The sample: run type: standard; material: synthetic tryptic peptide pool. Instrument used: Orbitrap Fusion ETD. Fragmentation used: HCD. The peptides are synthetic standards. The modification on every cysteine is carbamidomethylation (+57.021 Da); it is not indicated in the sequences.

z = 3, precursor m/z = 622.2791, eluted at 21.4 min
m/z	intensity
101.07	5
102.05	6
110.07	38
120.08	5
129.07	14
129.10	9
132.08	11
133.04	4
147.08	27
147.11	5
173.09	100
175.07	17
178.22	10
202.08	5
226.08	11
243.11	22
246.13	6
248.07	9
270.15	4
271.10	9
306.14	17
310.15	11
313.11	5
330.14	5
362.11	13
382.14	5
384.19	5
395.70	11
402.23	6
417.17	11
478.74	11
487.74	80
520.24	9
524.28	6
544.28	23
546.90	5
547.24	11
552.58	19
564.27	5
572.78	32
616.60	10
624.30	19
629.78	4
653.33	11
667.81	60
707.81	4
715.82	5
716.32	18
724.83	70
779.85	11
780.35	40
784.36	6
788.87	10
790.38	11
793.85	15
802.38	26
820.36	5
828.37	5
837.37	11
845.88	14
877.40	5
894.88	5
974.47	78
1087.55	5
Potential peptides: {"SSNQNSCLPSHELTHPG": "very strong, 99%"}
Mods: only the fixed ones
Elemental formula: C75H117N25O29S
Theoretical neutral mass: 1863.8170 Da
Error: -0.8 ppm
Precursor neutral mass: 1863.815 Da
Peak assignments: 173.09 y2, 487.74 y9++, 974.47 y9, 724.83 y13++, 667.81 y12++, 780.35 y14-NH3++, 110.07 imm H, 147.08 a2, 544.28 y10++, 243.11 internal NQ, 624.30 y11++, 716.32 y13-NH3++, 175.07 b2, 845.88 y15++, 362.11 internal NSC, 653.33 y6, 417.17 b4, 790.38 y7, 478.74 y9-H2O++, 779.85 y14-H2O++, 310.15 y3, 837.37 y15-NH3++, 395.70 y7++, 616.60 p-NH3+++, 788.87 y14++, 248.07 internal SC, 271.10 b3-H2O, 524.28 y5, 102.05 imm E, 564.27 y15+++, 202.08 internal SN, 330.14 internal SNQ, 715.82 y13-H2O++, 1087.55 y10, 101.07 imm Q, 133.04 imm C(cam)